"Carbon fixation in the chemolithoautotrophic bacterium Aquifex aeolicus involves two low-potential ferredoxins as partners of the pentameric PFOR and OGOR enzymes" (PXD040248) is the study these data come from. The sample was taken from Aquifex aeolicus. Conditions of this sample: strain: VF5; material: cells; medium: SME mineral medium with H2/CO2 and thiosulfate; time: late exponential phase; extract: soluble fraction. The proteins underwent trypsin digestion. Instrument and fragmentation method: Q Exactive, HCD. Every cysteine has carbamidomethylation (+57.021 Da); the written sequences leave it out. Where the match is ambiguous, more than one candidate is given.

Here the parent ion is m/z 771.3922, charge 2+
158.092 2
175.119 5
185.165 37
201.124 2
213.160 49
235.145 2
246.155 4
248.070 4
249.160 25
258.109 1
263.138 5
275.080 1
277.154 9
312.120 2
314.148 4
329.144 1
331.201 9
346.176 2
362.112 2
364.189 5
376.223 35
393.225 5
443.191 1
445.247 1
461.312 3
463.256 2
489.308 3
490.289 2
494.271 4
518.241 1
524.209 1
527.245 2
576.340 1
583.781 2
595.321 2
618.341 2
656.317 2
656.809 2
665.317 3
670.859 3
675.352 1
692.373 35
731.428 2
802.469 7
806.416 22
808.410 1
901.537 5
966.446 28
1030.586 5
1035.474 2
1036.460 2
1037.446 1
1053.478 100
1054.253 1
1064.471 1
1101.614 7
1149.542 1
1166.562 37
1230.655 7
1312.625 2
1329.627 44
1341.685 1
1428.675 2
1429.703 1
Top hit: IVYISCNPTTFAR - confident, 99%
Molecular formula: C69H108N18O20S
Mass error: -0.6 ppm
Share of listed intensity explained: 87%
Bonds covered: 11 of 12
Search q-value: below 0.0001
Protein match: Uncharacterized RNA methyltransferase aq_257 (aq_257, O66617)
Taxon: Aquifex aeolicus
Order not fixed by the main ion series: I1-V2
Assigned peaks:
158.092 2 y_1-NH3+
175.119 5 y_1+
185.165 37 a_2+
201.124 2 IS internal
213.160 49 b_2+
235.145 2 VY-CO internal
246.155 4 y_2+
248.070 4 SC internal
249.160 25 YI-CO internal
258.109 1 ?
263.138 5 VY internal
275.080 1 CN internal
277.154 9 YI internal
312.120 2 ?
314.148 4 ?
329.144 1 ?
331.201 9 ?
346.176 2 YIS-H2O internal
362.112 2 SCN internal
364.189 5 YIS internal
376.223 35 b_3+
393.225 5 y_3+
443.191 1 ?
445.247 1 ?
461.312 3 a_4+
463.256 2 VYIS internal
489.308 3 b_4+
490.289 2 ?
494.271 4 y_4+
518.241 1 y_9-H2O++
524.209 1 ?
527.245 2 y_9++
576.340 1 b_5+
583.781 2 y_10++
595.321 2 y_5+
618.341 2 ?
656.317 2 y_11-H2O++
656.809 2 y_11-NH3++
665.317 3 y_11++
670.859 3 ?
675.352 1 y_6-NH3+
692.373 35 y_6+
731.428 2 ?
802.469 7 ?
806.416 22 y_7+
808.410 1 ?
901.537 5 ?
966.446 28 y_8+
1030.586 5 ?
1035.474 2 y_9-H2O+
1036.460 2 y_9-NH3+
1037.446 1 ?
1053.478 100 y_9+
1054.253 1 ?
1064.471 1 ?
1101.614 7 ?
1149.542 1 ?
1166.562 37 y_10+
1230.655 7 ?
1312.625 2 ?
1329.627 44 y_11+
1341.685 1 ?
1428.675 2 ?
1429.703 1 ?